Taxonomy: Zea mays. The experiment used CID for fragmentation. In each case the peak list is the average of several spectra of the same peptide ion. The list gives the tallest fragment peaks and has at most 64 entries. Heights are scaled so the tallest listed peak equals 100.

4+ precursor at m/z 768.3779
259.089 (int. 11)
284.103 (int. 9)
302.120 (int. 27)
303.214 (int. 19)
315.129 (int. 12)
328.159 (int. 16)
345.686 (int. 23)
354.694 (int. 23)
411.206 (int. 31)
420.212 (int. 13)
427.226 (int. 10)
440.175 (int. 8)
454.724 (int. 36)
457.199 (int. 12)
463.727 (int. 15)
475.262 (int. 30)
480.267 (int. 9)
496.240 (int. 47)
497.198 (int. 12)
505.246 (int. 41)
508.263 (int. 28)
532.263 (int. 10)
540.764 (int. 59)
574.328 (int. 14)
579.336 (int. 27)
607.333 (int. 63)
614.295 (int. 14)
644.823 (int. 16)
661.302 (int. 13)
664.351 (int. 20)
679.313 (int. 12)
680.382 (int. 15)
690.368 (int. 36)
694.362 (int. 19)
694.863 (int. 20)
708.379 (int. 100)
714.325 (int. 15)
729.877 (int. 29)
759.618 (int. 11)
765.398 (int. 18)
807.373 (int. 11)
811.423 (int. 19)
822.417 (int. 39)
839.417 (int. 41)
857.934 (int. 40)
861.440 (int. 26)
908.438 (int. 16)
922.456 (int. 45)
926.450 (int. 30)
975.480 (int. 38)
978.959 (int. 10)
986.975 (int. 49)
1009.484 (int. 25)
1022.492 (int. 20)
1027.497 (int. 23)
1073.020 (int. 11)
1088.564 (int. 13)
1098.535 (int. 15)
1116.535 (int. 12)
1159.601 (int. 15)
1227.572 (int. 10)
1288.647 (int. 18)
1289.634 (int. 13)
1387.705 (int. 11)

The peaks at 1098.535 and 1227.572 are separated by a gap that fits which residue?
It works out to 129.037, which fits glutamate (E) (residue mass 129.043).

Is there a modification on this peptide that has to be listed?
No, there is none to report.

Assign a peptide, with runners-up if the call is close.
RFGFVTMSTAEEANAAVEALNGTEVGDRK
Reliability: 99%

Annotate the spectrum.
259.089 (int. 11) internal-EE
284.103 (int. 9) none
302.120 (int. 27) none
303.214 (int. 19) y_2
315.129 (int. 12) internal-EAN
328.159 (int. 16) internal-ANAA
345.686 (int. 23) b_6-H2O²⁺
354.694 (int. 23) b_6²⁺
411.206 (int. 31) b_7-H2O²⁺
420.212 (int. 13) b_7²⁺
427.226 (int. 10) none
440.175 (int. 8) none
454.724 (int. 36) b_8-H2O²⁺
457.199 (int. 12) none
463.727 (int. 15) b_8²⁺
475.262 (int. 30) y_4
480.267 (int. 9) a_4
496.240 (int. 47) none
497.198 (int. 12) none
505.246 (int. 41) b_9-H2O²⁺
508.263 (int. 28) b_4
532.263 (int. 10) none
540.764 (int. 59) b_10-H2O²⁺
574.328 (int. 14) y_5
579.336 (int. 27) a_5
607.333 (int. 63) b_5
614.295 (int. 14) b_11²⁺
644.823 (int. 16) y_12²⁺
661.302 (int. 13) none
664.351 (int. 20) none
679.313 (int. 12) none
680.382 (int. 15) a_6
690.368 (int. 36) b_6-H2O
694.362 (int. 19) y_13²⁺
694.863 (int. 20) y_13²⁺+i
708.379 (int. 100) b_6
714.325 (int. 15) b_13²⁺
729.877 (int. 29) y_14²⁺
759.618 (int. 11) none
765.398 (int. 18) y_15²⁺
807.373 (int. 11) none
811.423 (int. 19) a_7
822.417 (int. 39) y_16²⁺
839.417 (int. 41) b_7
857.934 (int. 40) y_17²⁺
861.440 (int. 26) y_8
908.438 (int. 16) b_8-H2O
922.456 (int. 45) y_18²⁺
926.450 (int. 30) b_8
975.480 (int. 38) y_9
978.959 (int. 10) none
986.975 (int. 49) y_19²⁺
1009.484 (int. 25) b_9-H2O
1022.492 (int. 20) y_20²⁺
1027.497 (int. 23) b_9
1073.020 (int. 11) y_21²⁺
1088.564 (int. 13) y_10
1098.535 (int. 15) b_10
1116.535 (int. 12) y_22²⁺
1159.601 (int. 15) y_11
1227.572 (int. 10) b_11
1288.647 (int. 18) y_12
1289.634 (int. 13) y_12+i
1387.705 (int. 11) y_13

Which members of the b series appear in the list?
b4, b5, b6, b7, b8, b9, b10, b11 and b13.

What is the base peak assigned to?
m/z 708.379, ion b_6, the first 6 residues (RFGFVT), charge 1+.

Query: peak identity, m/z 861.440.
Peak m/z 861.440 -> y_8: the last 8 residues (GTEVGDRK), charge 1+.